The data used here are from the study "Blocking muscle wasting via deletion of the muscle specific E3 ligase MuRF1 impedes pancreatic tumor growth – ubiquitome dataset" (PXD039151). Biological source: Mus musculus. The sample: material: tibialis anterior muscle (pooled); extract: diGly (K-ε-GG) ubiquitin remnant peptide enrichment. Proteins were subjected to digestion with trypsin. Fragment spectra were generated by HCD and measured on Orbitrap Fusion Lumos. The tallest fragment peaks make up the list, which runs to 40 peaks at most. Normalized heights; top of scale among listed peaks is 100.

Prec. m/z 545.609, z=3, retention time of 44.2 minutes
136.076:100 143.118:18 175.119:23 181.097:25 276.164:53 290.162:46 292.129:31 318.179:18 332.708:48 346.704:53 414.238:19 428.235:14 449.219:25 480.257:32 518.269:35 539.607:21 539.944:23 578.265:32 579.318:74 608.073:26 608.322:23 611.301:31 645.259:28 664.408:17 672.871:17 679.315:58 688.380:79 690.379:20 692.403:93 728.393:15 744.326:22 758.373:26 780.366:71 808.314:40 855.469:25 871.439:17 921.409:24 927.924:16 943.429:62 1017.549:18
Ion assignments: 136.076 is immonium Y, 276.164 is b2-18, 290.162 is b4^2, 318.179 is y3, 346.704 is b5^2, 428.235 is b6^2, 449.219 is y4, 480.257 is b3, 539.607 is precursor-18^3, 539.944 is precursor-17^3, 578.265 is y5, 579.318 is b4, 664.408 is a5, 679.315 is y6, 692.403 is b5, 780.366 is y7, 855.469 is b6, 943.429 is y8
Top candidate: HRWVIYTTEMNGK
Probability: 0.99
Close rivals: nothing close
Modifications: none
Chemical formula: C73H111N21O20S
Calculated mass: 1633.8035 Da
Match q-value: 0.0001
Measured neutral mass: 1633.805 Da